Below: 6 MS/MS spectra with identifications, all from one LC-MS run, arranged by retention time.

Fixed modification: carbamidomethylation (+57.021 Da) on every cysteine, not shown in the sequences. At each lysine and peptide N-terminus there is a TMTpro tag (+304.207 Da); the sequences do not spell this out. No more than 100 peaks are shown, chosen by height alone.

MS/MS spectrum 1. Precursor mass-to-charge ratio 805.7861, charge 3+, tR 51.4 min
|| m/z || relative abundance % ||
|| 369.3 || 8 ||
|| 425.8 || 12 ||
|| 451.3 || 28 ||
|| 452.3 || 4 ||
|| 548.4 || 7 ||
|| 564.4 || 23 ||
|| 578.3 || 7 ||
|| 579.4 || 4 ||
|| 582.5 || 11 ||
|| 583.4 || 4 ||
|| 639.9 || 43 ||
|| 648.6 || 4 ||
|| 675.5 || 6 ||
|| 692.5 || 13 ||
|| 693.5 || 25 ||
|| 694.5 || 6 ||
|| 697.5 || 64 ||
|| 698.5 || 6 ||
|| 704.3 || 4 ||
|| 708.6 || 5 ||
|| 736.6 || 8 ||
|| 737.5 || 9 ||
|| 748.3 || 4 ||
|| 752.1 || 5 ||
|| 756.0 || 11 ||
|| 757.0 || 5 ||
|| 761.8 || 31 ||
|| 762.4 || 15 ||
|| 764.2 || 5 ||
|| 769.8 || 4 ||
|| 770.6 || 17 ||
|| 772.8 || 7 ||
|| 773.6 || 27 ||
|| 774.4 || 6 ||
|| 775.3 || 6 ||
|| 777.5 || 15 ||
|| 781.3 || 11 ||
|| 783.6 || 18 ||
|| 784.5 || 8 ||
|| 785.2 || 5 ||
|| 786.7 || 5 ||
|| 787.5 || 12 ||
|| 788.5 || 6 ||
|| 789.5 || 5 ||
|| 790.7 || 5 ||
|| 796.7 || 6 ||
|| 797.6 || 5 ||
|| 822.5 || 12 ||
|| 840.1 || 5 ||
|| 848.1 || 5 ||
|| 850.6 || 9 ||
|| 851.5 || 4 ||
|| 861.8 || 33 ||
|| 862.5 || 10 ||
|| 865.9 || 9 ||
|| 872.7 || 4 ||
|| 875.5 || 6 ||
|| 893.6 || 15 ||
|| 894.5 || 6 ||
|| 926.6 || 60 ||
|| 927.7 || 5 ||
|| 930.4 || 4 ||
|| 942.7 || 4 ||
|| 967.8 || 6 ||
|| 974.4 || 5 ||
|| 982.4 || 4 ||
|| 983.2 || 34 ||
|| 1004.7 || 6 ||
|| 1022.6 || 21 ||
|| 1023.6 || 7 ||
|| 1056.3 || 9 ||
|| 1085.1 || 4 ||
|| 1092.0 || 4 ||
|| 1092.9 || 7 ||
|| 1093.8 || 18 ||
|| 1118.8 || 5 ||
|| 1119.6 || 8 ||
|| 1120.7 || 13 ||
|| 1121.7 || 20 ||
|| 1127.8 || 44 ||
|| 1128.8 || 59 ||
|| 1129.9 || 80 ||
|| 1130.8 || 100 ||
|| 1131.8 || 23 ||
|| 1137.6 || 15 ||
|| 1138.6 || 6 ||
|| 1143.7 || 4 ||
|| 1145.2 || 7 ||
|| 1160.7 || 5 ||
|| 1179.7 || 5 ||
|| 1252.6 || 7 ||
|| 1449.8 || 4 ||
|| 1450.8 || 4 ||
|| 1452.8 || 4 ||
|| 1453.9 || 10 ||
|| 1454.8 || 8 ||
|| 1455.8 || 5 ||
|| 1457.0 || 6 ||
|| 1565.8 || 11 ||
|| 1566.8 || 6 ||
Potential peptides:
  KLPSEDDEAEELK | 0.99
Modifications: only the fixed ones
Mass error: +0.1 ppm
Explained intensity: 42%
Backbone bonds with an ion: 10 of 12
Species: Homo sapiens
Marked peaks: b1^2 = 369.3 | b2^2 = 425.8 | y1 = 451.3 | y1 isotope = 452.3 | y2 = 564.4 | b5^2 = 582.5 | b6^2 = 639.9 | y3-H2O = 675.5 | y3 = 693.5 | y3 isotope = 694.5 | b7^2 = 697.5 | b1 = 737.5 | b8^2 = 761.8 | y11^2 = 783.6 | y4 = 822.5 | y12^2 = 840.1 | b2 = 850.6 | b2 isotope = 851.5 | b10^2 = 861.8 | y5-H2O = 875.5 | y5 = 893.6 | y5 isotope = 894.5 | b11^2 = 926.6 | b12^2 = 983.2 | y6 = 1022.6 | y6 isotope = 1023.6 | y7-H2O = 1119.6 | y7 = 1137.6 | y7 isotope = 1138.6 | y8 = 1252.6 | y11 = 1565.8 | y11 isotope = 1566.8

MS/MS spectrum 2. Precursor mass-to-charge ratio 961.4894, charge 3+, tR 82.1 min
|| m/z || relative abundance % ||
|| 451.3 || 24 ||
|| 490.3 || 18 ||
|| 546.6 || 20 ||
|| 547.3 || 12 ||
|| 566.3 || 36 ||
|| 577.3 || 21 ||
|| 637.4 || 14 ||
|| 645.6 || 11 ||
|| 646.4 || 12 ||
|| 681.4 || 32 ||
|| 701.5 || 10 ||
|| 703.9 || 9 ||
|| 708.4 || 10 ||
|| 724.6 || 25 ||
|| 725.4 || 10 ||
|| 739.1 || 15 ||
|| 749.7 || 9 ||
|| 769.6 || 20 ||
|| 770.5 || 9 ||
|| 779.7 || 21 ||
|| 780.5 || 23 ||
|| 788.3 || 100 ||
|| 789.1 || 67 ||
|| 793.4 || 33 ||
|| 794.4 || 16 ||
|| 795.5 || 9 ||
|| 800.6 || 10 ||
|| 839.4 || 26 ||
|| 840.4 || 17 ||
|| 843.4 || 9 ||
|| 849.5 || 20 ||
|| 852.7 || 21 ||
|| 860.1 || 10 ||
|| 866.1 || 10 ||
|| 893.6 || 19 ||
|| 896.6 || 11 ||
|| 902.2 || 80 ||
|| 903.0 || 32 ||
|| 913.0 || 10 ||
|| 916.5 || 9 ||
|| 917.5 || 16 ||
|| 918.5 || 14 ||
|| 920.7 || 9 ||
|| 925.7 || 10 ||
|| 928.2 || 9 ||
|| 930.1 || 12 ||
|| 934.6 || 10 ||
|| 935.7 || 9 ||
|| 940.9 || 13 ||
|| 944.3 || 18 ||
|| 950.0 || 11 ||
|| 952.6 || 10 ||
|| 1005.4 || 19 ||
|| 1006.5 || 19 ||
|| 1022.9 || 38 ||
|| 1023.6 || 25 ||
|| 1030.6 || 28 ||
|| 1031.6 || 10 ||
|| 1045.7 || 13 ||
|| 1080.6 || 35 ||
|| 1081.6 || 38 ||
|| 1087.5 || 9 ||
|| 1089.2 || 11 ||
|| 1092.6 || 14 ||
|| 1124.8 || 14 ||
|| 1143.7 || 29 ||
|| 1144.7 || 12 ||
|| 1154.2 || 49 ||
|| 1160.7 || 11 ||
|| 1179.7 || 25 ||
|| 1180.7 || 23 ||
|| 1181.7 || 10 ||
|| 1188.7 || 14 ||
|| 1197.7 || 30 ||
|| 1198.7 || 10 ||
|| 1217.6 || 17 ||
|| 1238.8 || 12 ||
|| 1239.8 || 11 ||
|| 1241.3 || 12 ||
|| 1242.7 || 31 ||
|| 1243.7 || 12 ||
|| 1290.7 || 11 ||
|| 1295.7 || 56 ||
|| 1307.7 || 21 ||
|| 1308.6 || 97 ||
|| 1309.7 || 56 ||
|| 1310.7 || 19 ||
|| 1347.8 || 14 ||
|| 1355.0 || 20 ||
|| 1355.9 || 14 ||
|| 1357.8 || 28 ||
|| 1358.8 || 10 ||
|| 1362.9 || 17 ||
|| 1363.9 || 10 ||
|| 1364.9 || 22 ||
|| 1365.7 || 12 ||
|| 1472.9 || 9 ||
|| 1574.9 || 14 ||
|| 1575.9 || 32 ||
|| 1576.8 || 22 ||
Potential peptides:
  QISCPDSSEPAVQVQLDFSTLTR | 0.99
Modifications: only the fixed ones
Mass error: +0.4 ppm
Explained intensity: 39%
Backbone bonds with an ion: 12 of 22
Species: Homo sapiens
Marked peaks: y4 = 490.3 | y5 = 577.3 | y12^2 = 703.9 | y6 = 724.6 | y6 isotope = 725.4 | b11^2 = 739.1 | y14^2 or b12^2 = 788.3 | b4 = 793.4 | b4 isotope = 794.4 | y7 = 839.4 | y7 isotope = 840.4 | y15^2 or b13^2 = 852.7 | b14^2 = 902.2 | y8 = 952.6 | b16^2 = 1022.9 | y19^2 = 1045.7 | y9 = 1080.6 | b7 = 1092.6 | y10 = 1179.7 | y10 isotope = 1180.7 | b20-H2O^2 = 1238.8 | b9-H2O or y11-NH3 = 1290.7 | y11 = 1307.7 | b9 = 1308.6 | b9 isotope = 1309.7 | y14 = 1574.9 | b12 = 1575.9 | b12 isotope = 1576.8

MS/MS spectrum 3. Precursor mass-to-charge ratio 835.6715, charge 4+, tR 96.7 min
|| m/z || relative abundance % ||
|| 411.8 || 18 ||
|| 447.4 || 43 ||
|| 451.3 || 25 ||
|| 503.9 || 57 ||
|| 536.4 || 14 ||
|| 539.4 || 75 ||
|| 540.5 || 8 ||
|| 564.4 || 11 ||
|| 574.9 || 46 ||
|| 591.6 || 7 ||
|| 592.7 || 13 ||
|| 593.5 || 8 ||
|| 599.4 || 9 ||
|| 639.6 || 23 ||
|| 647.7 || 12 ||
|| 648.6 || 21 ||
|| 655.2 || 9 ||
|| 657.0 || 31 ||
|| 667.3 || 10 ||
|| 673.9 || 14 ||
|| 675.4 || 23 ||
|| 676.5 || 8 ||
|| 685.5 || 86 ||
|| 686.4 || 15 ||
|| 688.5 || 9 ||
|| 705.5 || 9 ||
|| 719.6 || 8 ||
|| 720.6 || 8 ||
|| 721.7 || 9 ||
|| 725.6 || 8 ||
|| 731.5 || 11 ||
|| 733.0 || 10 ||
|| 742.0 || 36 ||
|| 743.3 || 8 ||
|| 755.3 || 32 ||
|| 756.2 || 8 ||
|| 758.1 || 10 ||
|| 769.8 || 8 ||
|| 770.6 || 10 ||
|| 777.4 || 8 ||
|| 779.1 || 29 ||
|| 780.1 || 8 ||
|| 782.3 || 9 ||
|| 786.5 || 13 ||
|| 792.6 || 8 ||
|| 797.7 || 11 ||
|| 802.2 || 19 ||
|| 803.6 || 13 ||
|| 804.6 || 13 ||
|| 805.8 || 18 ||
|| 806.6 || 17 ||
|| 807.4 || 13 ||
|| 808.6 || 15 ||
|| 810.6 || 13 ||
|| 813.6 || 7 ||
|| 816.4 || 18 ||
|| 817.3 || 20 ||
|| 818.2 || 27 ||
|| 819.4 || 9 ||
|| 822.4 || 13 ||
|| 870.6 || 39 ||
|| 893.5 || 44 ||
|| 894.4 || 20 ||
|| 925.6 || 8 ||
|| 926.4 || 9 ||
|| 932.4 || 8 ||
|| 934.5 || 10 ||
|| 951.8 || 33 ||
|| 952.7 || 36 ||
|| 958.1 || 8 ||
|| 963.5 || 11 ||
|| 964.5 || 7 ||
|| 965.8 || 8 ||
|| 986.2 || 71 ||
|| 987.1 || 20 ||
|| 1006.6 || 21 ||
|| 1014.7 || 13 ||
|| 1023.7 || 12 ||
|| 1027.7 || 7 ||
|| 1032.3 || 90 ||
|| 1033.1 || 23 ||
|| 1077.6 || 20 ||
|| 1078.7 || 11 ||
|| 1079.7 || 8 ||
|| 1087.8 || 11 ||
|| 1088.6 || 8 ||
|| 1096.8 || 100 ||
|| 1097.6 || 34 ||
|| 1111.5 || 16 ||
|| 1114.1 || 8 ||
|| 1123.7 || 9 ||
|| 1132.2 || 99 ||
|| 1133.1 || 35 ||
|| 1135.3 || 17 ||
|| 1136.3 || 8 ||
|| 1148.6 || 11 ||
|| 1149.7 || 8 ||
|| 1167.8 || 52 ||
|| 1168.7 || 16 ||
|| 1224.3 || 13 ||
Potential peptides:
  LQEFALAAECYEQLGQLHPELEQYR | 0.99
Modifications: only the fixed ones
Mass error: +0.1 ppm
Explained intensity: 44%
Backbone bonds with an ion: 15 of 24
Marked peaks: y10^2 = 657.0 | b3 = 675.4 | b3 isotope = 676.5 | y11^2 = 685.5 | y12^2 = 742.0 | y18^3 = 755.3 | b4 = 822.4 | y14^2 = 870.6 | b5 = 893.5 | b5 isotope = 894.4 | y23^3 = 932.4 | y7 = 934.5 | y15^2 = 951.8 | b14^2 = 986.2 | b6 = 1006.6 | b15^2 = 1014.7 | y16^2 = 1032.3 | b7 = 1077.6 | y17^2 = 1096.8 | y18^2 = 1132.2 | b17^2 = 1135.3 | b8 = 1148.6 | b8 isotope = 1149.7 | y19^2 = 1167.8 | y20^2 = 1224.3

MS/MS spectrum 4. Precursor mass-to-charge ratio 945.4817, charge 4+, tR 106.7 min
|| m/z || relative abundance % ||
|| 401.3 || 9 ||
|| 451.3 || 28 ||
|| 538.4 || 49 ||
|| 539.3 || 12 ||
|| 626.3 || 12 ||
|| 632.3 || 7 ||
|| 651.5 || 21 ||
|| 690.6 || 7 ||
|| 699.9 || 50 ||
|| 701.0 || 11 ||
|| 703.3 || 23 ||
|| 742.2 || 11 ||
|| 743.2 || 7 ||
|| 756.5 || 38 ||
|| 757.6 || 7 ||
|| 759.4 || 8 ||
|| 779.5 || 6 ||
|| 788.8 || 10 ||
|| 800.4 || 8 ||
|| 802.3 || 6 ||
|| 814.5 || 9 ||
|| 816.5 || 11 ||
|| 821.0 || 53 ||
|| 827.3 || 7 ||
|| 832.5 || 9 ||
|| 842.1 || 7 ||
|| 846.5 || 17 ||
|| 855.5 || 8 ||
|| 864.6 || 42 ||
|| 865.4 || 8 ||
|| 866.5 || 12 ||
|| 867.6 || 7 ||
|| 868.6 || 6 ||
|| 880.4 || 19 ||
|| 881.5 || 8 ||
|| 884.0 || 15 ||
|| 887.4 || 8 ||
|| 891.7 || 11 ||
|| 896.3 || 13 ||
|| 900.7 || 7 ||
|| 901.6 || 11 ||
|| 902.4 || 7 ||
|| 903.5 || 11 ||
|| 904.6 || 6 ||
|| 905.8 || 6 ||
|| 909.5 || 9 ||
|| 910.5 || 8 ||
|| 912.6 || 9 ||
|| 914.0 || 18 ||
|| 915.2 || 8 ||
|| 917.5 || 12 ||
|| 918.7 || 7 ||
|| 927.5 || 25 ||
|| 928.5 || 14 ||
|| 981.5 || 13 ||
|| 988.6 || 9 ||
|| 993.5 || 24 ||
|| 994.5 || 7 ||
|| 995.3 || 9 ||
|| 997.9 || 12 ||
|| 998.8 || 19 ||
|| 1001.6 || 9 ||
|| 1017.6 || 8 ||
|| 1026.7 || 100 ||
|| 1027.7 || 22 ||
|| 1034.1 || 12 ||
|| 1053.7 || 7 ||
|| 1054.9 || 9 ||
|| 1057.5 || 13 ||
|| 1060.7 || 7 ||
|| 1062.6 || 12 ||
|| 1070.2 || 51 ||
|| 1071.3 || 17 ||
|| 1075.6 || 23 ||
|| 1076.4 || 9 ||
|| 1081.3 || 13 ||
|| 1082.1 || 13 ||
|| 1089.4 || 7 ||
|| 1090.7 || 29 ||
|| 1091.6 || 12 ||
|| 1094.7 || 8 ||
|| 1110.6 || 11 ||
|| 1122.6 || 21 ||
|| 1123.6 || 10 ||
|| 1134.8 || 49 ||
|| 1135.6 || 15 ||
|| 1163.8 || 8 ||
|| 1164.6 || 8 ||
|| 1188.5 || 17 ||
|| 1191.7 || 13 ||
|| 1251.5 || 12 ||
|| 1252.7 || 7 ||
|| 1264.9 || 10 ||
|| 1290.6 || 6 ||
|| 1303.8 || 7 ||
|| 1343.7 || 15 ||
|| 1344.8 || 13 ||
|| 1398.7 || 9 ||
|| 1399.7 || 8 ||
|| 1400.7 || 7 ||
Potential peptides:
  TTDEELEEM[Oxidation]LESGNPAIFTSGIIDSQISK | 0.99
Modifications: oxidation on M9
Mass error: -0.7 ppm
Explained intensity: 48%
Backbone bonds with an ion: 17 of 28
Species: Homo sapiens
Marked peaks: y1 = 451.3 | y2 = 538.4 | y2 isotope = 539.3 | y3 = 651.5 | b9^2 = 699.9 | b10^2 = 756.5 | y4 = 779.5 | b11^2 = 821.0 | b12^2 = 864.6 | y5 = 866.5 | y5 isotope = 867.6 | b5 = 880.4 | b5 isotope = 881.5 | y6 = 981.5 | b6 = 993.5 | b6 isotope = 994.5 | y17-H2O^2 = 1017.6 | y17^2 = 1026.7 | b16^2 = 1034.1 | y18^2 = 1070.2 | b17^2 = 1090.7 | y7 = 1094.7 | b7 = 1122.6 | b7 isotope = 1123.6 | y19^2 = 1134.8 | b8 = 1251.5 | b8 isotope = 1252.7 | y21^2 or y9 = 1264.9 | b9 = 1398.7

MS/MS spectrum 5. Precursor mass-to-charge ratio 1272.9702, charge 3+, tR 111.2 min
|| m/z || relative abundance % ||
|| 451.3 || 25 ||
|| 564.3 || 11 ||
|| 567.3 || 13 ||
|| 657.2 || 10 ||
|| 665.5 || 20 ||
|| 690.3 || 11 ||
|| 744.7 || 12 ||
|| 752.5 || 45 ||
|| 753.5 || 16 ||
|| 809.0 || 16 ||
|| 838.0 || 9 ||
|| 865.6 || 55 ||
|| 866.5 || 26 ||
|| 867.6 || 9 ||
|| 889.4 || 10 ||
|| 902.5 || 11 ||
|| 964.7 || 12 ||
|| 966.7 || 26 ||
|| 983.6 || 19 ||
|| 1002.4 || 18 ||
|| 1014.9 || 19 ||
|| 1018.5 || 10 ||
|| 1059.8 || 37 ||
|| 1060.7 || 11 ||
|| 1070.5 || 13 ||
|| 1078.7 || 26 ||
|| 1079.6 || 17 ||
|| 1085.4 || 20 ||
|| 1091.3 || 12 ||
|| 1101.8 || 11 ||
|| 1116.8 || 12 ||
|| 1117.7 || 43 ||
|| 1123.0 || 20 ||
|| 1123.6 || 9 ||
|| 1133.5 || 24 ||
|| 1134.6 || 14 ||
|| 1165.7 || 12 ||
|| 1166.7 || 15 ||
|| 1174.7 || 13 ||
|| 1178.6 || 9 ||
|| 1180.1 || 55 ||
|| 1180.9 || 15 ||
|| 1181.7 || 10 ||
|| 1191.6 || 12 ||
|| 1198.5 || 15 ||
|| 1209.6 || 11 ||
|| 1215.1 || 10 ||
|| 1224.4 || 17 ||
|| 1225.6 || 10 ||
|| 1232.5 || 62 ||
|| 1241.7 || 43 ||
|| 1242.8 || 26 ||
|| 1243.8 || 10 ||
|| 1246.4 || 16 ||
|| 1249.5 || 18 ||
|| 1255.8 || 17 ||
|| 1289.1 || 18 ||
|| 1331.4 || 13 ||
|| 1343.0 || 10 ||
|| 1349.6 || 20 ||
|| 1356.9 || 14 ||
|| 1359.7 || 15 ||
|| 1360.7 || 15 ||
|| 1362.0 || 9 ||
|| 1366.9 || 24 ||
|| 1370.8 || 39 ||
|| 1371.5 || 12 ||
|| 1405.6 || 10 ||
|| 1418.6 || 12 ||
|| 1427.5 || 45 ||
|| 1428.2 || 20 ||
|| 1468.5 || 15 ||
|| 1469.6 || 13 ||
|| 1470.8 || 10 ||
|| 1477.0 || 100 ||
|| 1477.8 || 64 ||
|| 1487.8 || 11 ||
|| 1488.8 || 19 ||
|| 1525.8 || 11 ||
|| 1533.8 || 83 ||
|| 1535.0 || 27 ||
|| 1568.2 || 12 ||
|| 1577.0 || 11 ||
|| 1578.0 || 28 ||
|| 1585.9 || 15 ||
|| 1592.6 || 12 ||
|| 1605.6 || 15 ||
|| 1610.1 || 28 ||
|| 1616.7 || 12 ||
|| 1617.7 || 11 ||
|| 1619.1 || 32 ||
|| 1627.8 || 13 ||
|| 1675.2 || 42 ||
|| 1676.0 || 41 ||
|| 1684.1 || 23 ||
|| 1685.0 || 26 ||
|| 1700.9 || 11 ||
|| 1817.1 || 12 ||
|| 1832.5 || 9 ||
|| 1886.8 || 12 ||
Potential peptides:
  FNHSVEDLLQEGEEADDDDIYNVLSTLK | 0.99
Modifications: only the fixed ones
Mass error: +0.3 ppm
Explained intensity: 39%
Backbone bonds with an ion: 18 of 27
Species: Homo sapiens
Marked peaks: y1 = 451.3 | y2 = 564.3 | b7^2 = 567.3 | y3 = 665.5 | y4 = 752.5 | y4 isotope = 753.5 | b11^2 = 809.0 | y5 = 865.6 | y5 isotope = 866.5 | b5 = 889.4 | y6 = 964.7 | b14^2 = 966.7 | b6 = 1018.5 | b16^2 = 1059.8 | y7 = 1078.7 | y7 isotope = 1079.6 | b7 = 1133.5 | b7 isotope = 1134.6 | y18^2 or b18-H2O^2 = 1165.7 | b18^2 = 1174.7 | b19^2 = 1232.5 | y8 = 1241.7 | y8 isotope = 1242.8 | y21^2 = 1343.0 | b9 = 1359.7 | b9 isotope = 1360.7 | b22^2 = 1427.5 | b23^2 = 1477.0 | b10 = 1487.8 | b25^2 = 1577.0 | b11 = 1616.7 | b11 isotope = 1617.7 | b27^2 = 1684.1

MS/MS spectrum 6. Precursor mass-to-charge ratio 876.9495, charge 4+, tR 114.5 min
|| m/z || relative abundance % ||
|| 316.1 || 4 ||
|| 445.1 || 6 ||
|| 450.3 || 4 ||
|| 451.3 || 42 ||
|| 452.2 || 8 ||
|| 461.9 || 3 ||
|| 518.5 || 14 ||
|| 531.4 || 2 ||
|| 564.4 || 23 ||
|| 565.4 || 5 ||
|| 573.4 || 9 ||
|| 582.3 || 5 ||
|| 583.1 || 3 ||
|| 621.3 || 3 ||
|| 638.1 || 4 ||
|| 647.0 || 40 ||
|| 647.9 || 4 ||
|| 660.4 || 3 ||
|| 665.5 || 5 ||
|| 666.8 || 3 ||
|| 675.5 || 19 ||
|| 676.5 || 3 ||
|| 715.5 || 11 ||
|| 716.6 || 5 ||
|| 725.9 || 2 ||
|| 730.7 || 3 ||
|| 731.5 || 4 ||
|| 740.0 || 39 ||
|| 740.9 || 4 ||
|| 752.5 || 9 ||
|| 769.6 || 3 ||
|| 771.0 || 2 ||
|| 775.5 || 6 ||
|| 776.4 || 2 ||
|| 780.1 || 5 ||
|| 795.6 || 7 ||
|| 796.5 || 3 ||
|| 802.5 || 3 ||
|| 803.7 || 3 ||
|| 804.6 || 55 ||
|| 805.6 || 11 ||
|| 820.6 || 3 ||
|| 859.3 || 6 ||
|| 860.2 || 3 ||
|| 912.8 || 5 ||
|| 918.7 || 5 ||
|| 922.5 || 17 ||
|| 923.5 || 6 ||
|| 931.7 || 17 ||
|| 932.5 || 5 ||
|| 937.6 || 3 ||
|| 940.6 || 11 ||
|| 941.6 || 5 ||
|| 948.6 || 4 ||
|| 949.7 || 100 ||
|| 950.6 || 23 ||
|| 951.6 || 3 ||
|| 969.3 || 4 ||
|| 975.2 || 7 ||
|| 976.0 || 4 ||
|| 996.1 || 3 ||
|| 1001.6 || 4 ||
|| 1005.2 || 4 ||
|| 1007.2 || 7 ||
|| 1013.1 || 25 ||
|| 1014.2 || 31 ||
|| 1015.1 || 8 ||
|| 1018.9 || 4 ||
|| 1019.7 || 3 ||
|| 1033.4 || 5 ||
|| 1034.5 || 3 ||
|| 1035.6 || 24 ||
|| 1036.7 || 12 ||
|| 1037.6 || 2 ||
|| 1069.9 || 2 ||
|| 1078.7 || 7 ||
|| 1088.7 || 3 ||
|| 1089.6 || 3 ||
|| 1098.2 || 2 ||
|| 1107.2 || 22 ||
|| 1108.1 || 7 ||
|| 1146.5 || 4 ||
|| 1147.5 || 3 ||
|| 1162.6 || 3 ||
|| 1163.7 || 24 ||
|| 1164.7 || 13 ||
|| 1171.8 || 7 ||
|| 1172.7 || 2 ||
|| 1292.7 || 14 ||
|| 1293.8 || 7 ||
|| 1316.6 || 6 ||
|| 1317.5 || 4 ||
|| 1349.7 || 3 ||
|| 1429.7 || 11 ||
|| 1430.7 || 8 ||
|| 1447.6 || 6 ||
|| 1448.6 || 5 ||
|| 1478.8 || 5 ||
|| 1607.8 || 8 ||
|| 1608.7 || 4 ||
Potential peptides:
  LLEDFLQEGEEPDEDDAYQVLSTLK | 0.99
Modifications: only the fixed ones
Mass error: -0.1 ppm
Explained intensity: 62%
Backbone bonds with an ion: 14 of 24
Species: Homo sapiens
Marked peaks: y1 = 451.3 | y1 isotope = 452.2 | b6^2 = 518.5 | b2 = 531.4 | y2 = 564.4 | y2 isotope = 565.4 | b8^2 = 647.0 | b3 = 660.4 | y3 = 665.5 | b9^2 = 675.5 | b10^2 = 740.0 | y4 = 752.5 | b4 = 775.5 | b4 isotope = 776.4 | b11^2 = 804.6 | b5 = 922.5 | b5 isotope = 923.5 | y14-H2O^2 = 940.6 | y14^2 = 949.7 | y15^2 = 1014.2 | b6 = 1035.6 | b6 isotope = 1036.7 | y16^2 = 1078.7 | y17^2 = 1107.2 | b7 = 1163.7 | b7 isotope = 1164.7 | b8 = 1292.7 | b8 isotope = 1293.8 | b9 = 1349.7 | b10 = 1478.8 | b11 = 1607.8 | b11 isotope = 1608.7

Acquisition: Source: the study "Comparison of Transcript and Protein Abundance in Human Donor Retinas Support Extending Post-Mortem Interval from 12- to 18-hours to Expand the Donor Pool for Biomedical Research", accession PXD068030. Derived from Homo sapiens. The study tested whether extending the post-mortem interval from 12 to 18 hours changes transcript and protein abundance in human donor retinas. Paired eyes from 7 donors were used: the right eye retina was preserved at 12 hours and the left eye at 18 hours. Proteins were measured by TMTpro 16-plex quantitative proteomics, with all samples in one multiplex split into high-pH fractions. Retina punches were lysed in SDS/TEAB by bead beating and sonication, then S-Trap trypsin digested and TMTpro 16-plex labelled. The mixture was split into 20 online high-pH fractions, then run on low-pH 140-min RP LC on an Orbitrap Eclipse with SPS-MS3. Experimental condition: material: retina (macular punch inferior to fovea); mixed in multiplex: post-mortem interval 12 h and 18 h, 7 donors; fraction: high pH fraction 26% acetonitrile. Protease: trypsin. Fragmentation was carried out by CID, with Orbitrap Eclipse as the instrument. Fragments were measured at unit resolution, so match them within 0.5 m/z.